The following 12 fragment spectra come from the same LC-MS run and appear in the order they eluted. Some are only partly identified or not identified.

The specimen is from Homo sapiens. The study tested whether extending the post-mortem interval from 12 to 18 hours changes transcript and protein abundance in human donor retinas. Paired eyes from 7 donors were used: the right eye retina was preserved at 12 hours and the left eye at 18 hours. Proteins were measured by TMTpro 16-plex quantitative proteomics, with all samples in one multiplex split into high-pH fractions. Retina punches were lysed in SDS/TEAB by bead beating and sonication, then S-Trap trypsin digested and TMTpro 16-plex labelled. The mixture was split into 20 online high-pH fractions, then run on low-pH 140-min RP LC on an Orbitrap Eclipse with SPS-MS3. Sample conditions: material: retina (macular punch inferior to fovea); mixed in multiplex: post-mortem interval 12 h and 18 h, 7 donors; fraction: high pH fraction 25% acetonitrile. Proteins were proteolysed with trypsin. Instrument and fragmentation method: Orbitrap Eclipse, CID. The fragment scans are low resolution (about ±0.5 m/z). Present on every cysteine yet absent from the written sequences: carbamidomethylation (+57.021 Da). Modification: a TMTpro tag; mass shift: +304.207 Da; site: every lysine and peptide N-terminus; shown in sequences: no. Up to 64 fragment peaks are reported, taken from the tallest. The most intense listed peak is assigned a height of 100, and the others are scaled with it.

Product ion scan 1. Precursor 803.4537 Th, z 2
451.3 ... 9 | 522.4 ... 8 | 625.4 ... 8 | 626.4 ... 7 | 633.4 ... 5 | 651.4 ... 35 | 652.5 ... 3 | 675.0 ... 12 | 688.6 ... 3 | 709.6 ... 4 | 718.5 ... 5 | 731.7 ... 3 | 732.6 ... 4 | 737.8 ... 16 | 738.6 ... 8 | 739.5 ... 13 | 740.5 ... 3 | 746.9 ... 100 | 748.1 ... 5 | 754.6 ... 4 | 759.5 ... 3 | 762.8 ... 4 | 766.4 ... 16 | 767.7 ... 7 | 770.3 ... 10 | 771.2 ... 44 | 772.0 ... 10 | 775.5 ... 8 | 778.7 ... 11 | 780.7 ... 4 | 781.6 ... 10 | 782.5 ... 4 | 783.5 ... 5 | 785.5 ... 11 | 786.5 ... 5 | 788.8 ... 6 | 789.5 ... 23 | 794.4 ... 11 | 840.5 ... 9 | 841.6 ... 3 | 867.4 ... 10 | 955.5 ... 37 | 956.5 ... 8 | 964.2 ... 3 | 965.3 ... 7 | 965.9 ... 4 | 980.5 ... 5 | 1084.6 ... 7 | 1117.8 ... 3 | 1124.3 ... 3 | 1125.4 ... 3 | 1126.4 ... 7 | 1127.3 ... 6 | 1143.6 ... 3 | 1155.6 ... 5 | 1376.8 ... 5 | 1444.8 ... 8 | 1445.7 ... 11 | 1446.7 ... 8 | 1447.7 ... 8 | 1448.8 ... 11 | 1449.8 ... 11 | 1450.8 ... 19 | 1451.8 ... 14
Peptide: GTYLTN[+0.9840]EAK
Certainty: very high, 99%
Other possibilities: -
Precursor mass error: +1.3 ppm | Measured neutral mass: 1604.893 Da | Order taken from the database: G1-T2
Annotated peaks:
451.3  y1
522.4  y2
626.4  b3
633.4  y3-H2O
651.4  y3
652.5  y3 iso1
739.5  b4
740.5  b4 iso1
766.4  y4
794.4  parent-H2O++
840.5  b5
841.6  b5 iso1
867.4  y5
955.5  b6
956.5  b6 iso1
980.5  y6
1084.6  b7
1143.6  y7
1155.6  b8

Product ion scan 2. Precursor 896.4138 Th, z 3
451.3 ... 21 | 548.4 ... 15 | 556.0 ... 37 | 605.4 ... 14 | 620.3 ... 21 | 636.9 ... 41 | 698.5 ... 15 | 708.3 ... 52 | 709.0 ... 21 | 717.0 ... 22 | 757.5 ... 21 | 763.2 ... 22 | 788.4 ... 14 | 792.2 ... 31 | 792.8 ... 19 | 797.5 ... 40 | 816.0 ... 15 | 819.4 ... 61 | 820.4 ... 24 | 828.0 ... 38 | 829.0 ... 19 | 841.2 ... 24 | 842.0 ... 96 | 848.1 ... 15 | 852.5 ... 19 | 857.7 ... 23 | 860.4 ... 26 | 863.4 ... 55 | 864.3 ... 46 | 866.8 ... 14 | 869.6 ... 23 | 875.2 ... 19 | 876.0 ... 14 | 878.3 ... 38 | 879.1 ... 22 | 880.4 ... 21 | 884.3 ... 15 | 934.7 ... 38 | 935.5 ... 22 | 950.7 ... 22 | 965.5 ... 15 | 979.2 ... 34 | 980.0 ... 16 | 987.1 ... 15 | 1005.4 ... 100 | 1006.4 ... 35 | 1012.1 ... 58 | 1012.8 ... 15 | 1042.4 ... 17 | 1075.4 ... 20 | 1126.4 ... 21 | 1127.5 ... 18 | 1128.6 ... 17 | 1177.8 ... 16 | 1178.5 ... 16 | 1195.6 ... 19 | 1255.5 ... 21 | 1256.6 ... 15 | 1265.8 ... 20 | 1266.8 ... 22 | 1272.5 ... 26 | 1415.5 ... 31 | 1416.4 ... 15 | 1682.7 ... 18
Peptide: EWPYCSQCPAVWN[+0.9840]GSGAVSAR
Certainty: high, 85%
Other possibilities: -
Precursor mass error: -1.2 ppm | Measured neutral mass: 2686.220 Da | Order taken from the database: E1-W2, P3-Y4, C5-Q7, P9-A10, N13-V18, S19-R21
Annotated peaks:
620.3  b2
636.9  y13++
717.0  y14++
792.2  b10++
819.4  y9
820.4  y9 iso1
842.0  b11++
880.4  b4
934.7  b12++
1005.4  y10
1006.4  y10 iso1
1012.1  b14-H2O++
1178.5  b18++
1255.5  b7
1256.6  b7 iso1
1272.5  y13
1415.5  b8
1416.4  b8 iso1
1682.7  b11

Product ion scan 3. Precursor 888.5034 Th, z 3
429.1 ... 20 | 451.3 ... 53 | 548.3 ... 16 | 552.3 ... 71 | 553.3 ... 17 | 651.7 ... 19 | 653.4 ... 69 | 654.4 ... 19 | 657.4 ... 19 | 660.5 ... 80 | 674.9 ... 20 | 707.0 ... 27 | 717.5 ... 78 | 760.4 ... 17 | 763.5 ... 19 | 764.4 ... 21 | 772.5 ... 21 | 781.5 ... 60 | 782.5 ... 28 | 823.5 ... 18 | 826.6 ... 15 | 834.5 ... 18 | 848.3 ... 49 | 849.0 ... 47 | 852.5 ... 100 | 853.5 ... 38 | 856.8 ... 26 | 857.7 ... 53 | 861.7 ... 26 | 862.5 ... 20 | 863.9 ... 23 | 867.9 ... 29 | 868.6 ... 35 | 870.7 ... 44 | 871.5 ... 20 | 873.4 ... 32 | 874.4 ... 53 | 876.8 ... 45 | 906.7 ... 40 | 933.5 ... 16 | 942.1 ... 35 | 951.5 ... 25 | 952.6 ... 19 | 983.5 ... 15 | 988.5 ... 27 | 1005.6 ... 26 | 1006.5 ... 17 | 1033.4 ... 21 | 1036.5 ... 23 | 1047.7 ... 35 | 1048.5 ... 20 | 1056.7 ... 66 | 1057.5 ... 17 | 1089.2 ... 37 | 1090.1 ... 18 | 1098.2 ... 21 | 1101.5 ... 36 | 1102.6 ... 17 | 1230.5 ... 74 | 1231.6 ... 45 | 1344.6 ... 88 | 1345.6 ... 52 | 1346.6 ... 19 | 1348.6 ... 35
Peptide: GVEGLIDIENPNR[+0.9840]VAQTTK
Certainty: low, 60%
Other possibilities: GVEGLIDIENPN[+0.9840]RVAQTTK, very low, 25%
Measured neutral mass: 2662.488 Da
Annotated peaks (first sequence):
451.3  y1
552.3  y2
553.3  y2 iso1
653.4  y3
654.4  y3 iso1
660.5  y9++
717.5  y10++
760.4  b5
763.5  y4-H2O
764.4  y4-NH3
781.5  y4
782.5  y4 iso1
834.5  y5-H2O
852.5  y5
853.5  y5 iso1
856.8  b13++
873.4  b6
906.7  b14++
942.1  b15++
951.5  y6
988.5  b7
1047.7  b17-H2O++
1056.7  b17++
1098.2  b18-H2O++
1101.5  b8
1102.6  b8 iso1
1230.5  b9
1231.6  b9 iso1
1344.6  b10
1345.6  b10 iso1

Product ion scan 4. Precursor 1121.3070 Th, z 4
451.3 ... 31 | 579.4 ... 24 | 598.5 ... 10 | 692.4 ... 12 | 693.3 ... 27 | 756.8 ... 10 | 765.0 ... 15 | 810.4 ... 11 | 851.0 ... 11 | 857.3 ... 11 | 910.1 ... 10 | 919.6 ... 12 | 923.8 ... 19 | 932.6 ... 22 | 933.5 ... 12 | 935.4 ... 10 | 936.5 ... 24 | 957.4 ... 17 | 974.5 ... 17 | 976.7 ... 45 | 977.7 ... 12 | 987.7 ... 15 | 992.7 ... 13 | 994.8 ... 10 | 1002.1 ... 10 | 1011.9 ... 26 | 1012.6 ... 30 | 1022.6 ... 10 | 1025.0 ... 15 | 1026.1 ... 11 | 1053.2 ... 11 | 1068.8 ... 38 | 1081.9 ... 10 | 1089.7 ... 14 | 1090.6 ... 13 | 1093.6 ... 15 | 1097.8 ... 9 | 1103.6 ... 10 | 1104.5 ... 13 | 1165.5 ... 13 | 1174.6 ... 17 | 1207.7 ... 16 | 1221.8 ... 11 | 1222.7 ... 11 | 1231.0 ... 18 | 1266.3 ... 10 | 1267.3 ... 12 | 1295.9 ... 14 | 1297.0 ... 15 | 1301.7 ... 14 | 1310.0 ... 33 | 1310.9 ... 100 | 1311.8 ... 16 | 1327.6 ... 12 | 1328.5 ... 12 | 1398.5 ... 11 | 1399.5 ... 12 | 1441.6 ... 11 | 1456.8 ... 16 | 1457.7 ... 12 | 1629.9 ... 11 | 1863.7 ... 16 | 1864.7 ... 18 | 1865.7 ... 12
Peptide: EVNYM[+15.9949]CPLNSDGYPDSLALAN[+0.9840]NSTLTIGTIDEIQK
Certainty: very low, 35%
Other possibilities: EVNYM[+15.9949]CPLNSDGYPDSLALANN[+0.9840]STLTIGTIDEIQK, very low, 30%
Measured neutral mass: 4481.199 Da
Annotated peaks (first sequence):
451.3  y1
579.4  y2
692.4  y3
765.0  b10++
810.4  b4
851.0  b12++
936.5  y5
957.4  b5
976.7  y15++
1068.8  y17++
1104.5  y18++
1207.7  y8
1221.8  b19-H2O++
1266.3  b20++
1310.0  y22++
1327.6  b8
1328.5  b8 iso1
1441.6  b9
1863.7  b13
1864.7  b13 iso1

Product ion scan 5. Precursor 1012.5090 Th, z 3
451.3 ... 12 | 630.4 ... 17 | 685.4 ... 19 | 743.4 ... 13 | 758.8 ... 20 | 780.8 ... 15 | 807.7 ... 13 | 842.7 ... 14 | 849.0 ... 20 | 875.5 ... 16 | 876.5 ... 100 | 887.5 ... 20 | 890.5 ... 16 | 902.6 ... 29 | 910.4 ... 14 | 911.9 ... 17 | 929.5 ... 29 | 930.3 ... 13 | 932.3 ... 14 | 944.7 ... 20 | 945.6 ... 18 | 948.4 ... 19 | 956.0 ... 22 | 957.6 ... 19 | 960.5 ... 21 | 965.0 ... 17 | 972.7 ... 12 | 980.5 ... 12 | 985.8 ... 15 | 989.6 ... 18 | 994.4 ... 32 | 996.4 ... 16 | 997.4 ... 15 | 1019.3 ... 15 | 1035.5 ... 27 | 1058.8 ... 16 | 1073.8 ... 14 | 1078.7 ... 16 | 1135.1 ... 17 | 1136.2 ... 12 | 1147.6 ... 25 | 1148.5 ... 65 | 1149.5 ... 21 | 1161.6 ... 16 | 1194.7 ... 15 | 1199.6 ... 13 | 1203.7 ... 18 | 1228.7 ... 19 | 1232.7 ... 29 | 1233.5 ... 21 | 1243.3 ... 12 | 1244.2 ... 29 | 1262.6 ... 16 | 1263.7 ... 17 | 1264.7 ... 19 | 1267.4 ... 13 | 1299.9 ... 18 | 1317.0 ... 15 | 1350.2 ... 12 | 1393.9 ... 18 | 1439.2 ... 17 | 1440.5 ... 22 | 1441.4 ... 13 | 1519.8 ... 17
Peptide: LLESLQEN[+0.9840]HFQEDEQFLGAVMPR
Certainty: low, 45%
Other possibilities: LLESLQ[+0.9840]ENHFQEDEQFLGAVMPR, low, 40%
Measured neutral mass: 3034.505 Da
Annotated peaks (first sequence):
630.4  y6
685.4  b9++
743.4  y7
887.5  b12++
890.5  y8
902.6  y15++
1073.8  b15++
1147.6  y10
1194.7  b17-H2O++
1203.7  b17++
1232.7  b8
1233.5  b8 iso1
1262.6  y11
1519.8  y13

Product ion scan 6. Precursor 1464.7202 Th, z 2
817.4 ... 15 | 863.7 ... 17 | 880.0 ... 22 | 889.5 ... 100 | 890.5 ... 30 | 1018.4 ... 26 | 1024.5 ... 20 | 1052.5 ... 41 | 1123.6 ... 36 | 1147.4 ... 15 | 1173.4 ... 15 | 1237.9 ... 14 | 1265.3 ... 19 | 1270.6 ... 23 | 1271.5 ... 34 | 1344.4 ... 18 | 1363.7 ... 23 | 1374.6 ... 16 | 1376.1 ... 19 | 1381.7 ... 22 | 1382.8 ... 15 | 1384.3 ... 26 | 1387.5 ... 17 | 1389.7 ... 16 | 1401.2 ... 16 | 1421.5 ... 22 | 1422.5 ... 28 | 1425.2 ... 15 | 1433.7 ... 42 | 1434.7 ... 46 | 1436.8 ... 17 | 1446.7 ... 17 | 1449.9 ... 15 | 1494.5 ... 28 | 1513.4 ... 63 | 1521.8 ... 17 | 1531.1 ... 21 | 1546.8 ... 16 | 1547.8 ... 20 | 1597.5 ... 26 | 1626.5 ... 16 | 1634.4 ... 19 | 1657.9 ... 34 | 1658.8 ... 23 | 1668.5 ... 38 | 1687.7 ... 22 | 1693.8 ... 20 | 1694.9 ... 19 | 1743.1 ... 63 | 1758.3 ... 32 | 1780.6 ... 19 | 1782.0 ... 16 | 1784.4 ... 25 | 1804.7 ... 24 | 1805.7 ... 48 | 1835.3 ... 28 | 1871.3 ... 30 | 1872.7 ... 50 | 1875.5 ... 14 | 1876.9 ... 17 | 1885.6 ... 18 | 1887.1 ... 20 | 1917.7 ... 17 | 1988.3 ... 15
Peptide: DVTGPDEESFLYFAYGSNLLTER as its M+1 isotope
Certainty: high, 90%
Other possibilities: -
Measured neutral mass: 2927.426 Da (M+1 peak) | Order taken from the database: D1-E7, Y15-R23
Annotated peaks:
889.5  y8 or b6
1018.4  b7
1052.5  y9
1123.6  y10
1147.4  b8
1270.6  y11
1363.7  b10-H2O
1381.7  b10
1382.8  b10 iso1
1433.7  y12
1434.7  y12 iso1
1494.5  b11
1546.8  y13
1657.9  b12
1658.8  b12 iso1
1693.8  y14
1694.9  y14 iso1
1804.7  b13

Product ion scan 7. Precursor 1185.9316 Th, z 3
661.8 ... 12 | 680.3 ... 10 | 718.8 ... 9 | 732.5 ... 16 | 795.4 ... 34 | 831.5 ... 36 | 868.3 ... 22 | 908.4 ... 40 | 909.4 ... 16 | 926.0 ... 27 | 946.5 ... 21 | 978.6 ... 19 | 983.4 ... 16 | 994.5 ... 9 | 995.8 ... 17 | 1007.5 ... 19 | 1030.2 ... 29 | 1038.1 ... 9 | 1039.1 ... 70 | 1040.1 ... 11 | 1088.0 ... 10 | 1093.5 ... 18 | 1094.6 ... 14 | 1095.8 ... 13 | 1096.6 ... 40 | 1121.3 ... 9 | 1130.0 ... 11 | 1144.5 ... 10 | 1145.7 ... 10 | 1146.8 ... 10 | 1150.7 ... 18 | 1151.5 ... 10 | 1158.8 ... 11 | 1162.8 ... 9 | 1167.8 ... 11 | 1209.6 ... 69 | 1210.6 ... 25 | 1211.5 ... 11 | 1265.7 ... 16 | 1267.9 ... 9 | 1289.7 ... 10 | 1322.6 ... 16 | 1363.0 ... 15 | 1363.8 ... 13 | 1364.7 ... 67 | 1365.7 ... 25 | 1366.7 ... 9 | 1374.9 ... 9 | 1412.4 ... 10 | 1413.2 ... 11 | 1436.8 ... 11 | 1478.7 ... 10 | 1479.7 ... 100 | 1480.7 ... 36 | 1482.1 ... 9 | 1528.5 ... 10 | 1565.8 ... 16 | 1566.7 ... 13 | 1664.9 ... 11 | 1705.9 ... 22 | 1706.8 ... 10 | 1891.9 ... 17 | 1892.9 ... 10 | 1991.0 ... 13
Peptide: QWIVFDGDVDPEWVENLN[+0.9840]SVLDDNK
Certainty: high, 95%
Other possibilities: -
Precursor mass error: +0.8 ppm | Measured neutral mass: 3554.773 Da | Order taken from the database: Q1-I3, P11-E12, D23-K25
Annotated peaks:
661.8  y9++
680.3  y3
732.5  b3
795.4  y4
831.5  b4
908.4  y5
909.4  y5 iso1
926.0  y13++
946.5  b13++
978.6  b5
1007.5  y6
1030.2  y15-H2O++
1039.1  y15++
1093.5  b6
1094.6  y7
1096.6  y16++
1150.7  b7
1151.5  b7 iso1
1209.6  y8
1210.6  y8 iso1
1265.7  b8
1289.7  y20++
1322.6  y9
1363.0  y21++
1364.7  b9
1365.7  b9 iso1
1436.8  y10
1479.7  b10
1480.7  b10 iso1
1565.8  y11
1566.7  y11 iso1
1664.9  y12
1705.9  b12
1706.8  b12 iso1
1891.9  b13
1892.9  b13 iso1
1991.0  b14

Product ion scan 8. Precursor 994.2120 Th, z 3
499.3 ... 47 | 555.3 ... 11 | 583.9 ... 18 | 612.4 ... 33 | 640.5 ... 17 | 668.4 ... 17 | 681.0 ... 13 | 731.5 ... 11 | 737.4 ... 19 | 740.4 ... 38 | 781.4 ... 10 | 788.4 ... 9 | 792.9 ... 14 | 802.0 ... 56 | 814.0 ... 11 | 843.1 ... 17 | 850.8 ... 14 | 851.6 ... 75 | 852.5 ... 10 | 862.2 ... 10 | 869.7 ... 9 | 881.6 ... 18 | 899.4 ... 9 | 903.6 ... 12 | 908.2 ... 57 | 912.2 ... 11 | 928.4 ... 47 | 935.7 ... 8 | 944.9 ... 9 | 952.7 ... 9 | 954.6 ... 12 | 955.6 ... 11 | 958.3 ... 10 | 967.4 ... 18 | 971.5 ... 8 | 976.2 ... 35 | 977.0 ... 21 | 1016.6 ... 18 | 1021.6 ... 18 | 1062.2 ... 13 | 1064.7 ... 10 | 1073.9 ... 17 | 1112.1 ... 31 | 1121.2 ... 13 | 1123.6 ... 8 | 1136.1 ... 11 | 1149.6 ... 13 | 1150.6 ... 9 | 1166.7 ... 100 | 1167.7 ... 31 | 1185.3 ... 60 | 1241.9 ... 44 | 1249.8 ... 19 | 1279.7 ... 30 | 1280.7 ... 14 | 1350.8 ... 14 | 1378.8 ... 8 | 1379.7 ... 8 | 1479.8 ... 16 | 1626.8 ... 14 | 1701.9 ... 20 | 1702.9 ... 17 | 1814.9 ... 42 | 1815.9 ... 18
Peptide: LEQLDLGGN[+0.9840]DLEVLPDTLGALPNLR
Certainty: high, 85%
Other possibilities: -
Precursor mass error: +1.8 ppm | Measured neutral mass: 2979.614 Da | Order taken from the database: L1-L4, G7-E12, P15-T17, G19-A20, P22-R25
Annotated peaks:
499.3  y4
583.9  y11++
612.4  y5
640.5  y12++
681.0  y13-H2O++ or b10++
740.4  y7
788.4  b4
792.9  b12-H2O++
802.0  b12++
851.6  b13++
903.6  b5
908.2  b14++
954.6  y9 or y18++
1016.6  b6
1064.7  b17++
1112.1  b18-H2O++
1121.2  b18++
1149.6  b19++ or y11-NH3
1166.7  y11
1167.7  y11 iso1
1185.3  b20++
1241.9  b21++
1279.7  y12
1280.7  y12 iso1
1378.8  y13
1379.7  y13 iso1
1701.9  b13
1702.9  b13 iso1
1814.9  b14
1815.9  b14 iso1

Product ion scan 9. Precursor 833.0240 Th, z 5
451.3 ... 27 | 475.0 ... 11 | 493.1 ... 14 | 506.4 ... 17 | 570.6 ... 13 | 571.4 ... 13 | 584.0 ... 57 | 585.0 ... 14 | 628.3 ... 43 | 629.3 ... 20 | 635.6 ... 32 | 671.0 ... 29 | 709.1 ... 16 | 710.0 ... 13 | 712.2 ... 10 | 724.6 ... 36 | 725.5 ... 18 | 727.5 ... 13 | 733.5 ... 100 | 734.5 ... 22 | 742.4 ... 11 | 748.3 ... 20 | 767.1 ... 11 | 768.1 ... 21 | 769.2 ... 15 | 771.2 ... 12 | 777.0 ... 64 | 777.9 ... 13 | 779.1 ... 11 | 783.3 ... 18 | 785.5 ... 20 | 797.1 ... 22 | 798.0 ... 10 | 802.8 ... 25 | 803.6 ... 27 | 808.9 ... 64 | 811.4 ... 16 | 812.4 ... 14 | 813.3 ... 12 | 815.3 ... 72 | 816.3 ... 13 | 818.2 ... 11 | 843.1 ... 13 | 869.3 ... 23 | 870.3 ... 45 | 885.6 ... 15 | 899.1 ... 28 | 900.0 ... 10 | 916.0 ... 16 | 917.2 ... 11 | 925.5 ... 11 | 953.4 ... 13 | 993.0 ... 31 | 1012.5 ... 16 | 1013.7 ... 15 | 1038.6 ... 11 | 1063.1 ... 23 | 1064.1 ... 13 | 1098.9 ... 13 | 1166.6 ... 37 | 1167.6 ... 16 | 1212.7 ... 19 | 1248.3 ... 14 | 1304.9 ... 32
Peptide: TLYEEAEEANDLSQQVANLAISPTTPGPTWPGDALR as its M+2 isotope
Certainty: low, 55%
Other possibilities: -
Measured neutral mass: 4160.084 Da (M+2 peak)
Annotated peaks:
584.0  y11++
628.3  y6
629.3  y6 iso1
733.5  y14++
777.0  y15++
811.4  b4
925.5  y18++
1012.5  y9
1166.6  y11
1167.6  y11 iso1

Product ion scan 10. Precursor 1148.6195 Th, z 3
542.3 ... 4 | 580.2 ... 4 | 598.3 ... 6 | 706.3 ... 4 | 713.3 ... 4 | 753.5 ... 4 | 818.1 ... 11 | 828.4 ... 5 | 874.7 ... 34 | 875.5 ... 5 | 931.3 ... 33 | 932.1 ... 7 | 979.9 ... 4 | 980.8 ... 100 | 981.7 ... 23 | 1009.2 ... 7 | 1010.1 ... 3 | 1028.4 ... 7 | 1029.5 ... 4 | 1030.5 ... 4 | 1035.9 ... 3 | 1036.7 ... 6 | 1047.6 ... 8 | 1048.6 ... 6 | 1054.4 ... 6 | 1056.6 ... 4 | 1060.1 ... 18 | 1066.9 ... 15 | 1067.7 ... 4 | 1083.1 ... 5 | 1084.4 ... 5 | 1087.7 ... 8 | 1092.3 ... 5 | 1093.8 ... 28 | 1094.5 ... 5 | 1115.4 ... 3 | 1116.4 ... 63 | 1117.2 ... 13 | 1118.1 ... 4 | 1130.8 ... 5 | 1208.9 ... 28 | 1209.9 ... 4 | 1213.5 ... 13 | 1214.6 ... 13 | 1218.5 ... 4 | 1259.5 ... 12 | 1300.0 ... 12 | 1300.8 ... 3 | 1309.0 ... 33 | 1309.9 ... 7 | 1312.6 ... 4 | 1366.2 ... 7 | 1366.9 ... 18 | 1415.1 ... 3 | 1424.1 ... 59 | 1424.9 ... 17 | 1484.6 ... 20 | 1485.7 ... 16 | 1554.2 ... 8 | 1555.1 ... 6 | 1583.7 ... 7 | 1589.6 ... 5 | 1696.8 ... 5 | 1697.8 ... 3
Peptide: NIILEEGKEILVGDVGQTVDDPYATF
Certainty: very high, 99%
Other possibilities: -
Precursor mass error: -0.1 ppm | Measured neutral mass: 3442.837 Da | Order taken from the database: N1-K8, G16-Q17, P22-A24, T25-F26
Annotated peaks:
580.2  y5-H2O
598.3  y5
713.3  y6
753.5  b8++
818.1  b9++
828.4  y7
874.7  b10++
931.3  b11++
980.8  b12++
1009.2  b13++
1028.4  y9
1029.5  y9 iso1
1056.6  b7-NH3
1066.9  b14++
1116.4  b15++
1208.9  b17++
1213.5  y11
1259.5  b18++
1300.0  b19-H2O++
1309.0  b19++
1312.6  y12
1366.2  b20++
1424.1  b21++
1484.6  y14
1485.7  y14 iso1
1583.7  y15
1589.6  b24++
1696.8  y16
1697.8  y16 iso1

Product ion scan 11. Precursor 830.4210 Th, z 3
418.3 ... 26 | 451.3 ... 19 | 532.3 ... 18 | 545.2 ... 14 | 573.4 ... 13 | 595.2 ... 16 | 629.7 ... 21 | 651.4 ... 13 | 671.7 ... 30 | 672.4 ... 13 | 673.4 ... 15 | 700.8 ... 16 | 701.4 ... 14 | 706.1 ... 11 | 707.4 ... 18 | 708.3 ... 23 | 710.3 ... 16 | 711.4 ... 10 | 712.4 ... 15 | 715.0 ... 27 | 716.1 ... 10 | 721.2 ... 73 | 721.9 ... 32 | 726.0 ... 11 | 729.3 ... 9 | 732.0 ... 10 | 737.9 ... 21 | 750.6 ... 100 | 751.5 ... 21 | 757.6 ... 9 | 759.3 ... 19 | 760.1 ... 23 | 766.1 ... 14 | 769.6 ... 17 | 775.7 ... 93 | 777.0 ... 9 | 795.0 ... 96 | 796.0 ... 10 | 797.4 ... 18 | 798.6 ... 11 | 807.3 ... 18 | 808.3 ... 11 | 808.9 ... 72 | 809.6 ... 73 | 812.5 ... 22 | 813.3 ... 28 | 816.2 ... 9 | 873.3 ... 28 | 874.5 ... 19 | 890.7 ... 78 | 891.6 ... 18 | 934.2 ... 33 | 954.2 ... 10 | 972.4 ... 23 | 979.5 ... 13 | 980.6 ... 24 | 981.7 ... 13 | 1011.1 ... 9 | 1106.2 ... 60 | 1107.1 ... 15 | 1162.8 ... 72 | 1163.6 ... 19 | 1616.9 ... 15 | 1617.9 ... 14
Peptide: IPLQMEELSTAVYSNDDLF
Certainty: low, 60%
Other possibilities: -
Measured neutral mass: 2488.241 Da
Annotated peaks:
418.3  b1
673.4  b9++
710.3  y6
715.0  b10-H2O++
750.6  b11-H2O++
759.3  b11++
808.9  b12++
873.3  y7
874.5  y7 iso1
890.7  b13++
934.2  b14++
972.4  y8
1106.2  b17++
1162.8  b18++
1616.9  b12
1617.9  b12 iso1

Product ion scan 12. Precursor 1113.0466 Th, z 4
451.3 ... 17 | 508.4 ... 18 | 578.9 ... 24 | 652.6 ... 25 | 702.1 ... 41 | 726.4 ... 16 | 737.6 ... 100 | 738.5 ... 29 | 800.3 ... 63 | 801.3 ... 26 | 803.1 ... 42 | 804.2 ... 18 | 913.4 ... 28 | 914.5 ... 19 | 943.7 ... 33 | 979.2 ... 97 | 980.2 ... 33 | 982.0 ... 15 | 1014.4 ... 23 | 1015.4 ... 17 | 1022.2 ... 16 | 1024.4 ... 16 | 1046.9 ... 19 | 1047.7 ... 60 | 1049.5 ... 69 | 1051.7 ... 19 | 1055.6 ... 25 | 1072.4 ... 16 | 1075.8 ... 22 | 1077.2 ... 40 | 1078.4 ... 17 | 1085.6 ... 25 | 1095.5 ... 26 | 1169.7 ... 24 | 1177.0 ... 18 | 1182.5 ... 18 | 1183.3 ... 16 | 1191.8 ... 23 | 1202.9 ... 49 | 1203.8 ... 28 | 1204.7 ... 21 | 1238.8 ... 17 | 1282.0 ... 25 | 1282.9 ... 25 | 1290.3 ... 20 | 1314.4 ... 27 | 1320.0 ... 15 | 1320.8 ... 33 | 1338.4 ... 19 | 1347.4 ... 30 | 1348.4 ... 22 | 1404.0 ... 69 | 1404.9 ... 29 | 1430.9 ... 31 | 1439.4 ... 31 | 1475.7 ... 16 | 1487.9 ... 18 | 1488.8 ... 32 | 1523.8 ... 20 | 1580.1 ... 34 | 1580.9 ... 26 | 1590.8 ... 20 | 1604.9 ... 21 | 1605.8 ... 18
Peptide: GYDNLFAM[+15.9949]EIDPSLGVAELPDEFFEEDNMLSMGK as its M+1 isotope
Certainty: very low, 35%
Other possibilities: GYDNLFAM[+15.9949]EIDPSLGVAELPDEFFEEDN[+0.9840]MLSMGK, very low, 10%; GYDN[+0.9840]LFAM[+15.9949]EIDPSLGVAELPDEFFEEDNMLSMGK, very low, 10%; GYDNLFAMEIDPSLGVAELPDEFFEEDNM[+15.9949]LSMGK as its M+1 isotope, very low, 5%
Measured neutral mass: 4448.157 Da (M+1 peak)
Annotated peaks (first sequence):
451.3  y1
508.4  y2
726.4  y4
803.1  y11++
1014.4  b6
1015.4  b6 iso1
1085.6  b7
1169.7  b19-H2O++
1182.5  y8-NH3
1282.0  y20++
1338.4  y21++
1487.9  y24++
1604.9  y11
1605.8  y11 iso1